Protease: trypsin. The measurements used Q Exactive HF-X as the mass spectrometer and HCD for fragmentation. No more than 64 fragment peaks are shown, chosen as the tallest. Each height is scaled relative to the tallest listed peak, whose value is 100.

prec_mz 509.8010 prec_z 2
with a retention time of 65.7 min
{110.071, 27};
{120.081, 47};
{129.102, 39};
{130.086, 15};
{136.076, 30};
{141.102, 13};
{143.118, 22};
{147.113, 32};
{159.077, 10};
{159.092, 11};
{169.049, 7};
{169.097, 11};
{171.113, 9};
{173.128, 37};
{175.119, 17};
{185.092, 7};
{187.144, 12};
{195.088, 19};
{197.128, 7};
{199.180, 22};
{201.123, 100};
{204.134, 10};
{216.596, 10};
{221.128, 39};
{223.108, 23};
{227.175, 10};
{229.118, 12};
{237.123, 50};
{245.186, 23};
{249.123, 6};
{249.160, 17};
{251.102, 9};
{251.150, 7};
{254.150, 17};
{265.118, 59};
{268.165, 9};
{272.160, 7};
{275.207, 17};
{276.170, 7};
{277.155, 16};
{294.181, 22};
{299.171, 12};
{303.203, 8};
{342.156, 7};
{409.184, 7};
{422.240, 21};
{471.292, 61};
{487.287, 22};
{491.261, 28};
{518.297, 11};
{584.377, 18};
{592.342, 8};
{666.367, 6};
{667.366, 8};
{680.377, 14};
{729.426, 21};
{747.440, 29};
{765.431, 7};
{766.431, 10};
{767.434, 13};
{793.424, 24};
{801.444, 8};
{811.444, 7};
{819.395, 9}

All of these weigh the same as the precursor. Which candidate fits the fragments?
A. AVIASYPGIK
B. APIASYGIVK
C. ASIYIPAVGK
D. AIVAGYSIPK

Option C, ASIYIPAVGK. The b and y ion matches total 2 for A, 2 for B, 8 for C and 1 for D.

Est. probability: 0.99
Ions assigned: y1-H2O = 129.102; y1-NH3 = 130.086; imm(Y) = 136.076; y1 = 147.113; b2 = 159.077; y2 = 204.134; b3-H2O = 254.150; b3 = 272.160; y3 = 303.203; y5 = 471.292; y6 = 584.377; y7 = 747.440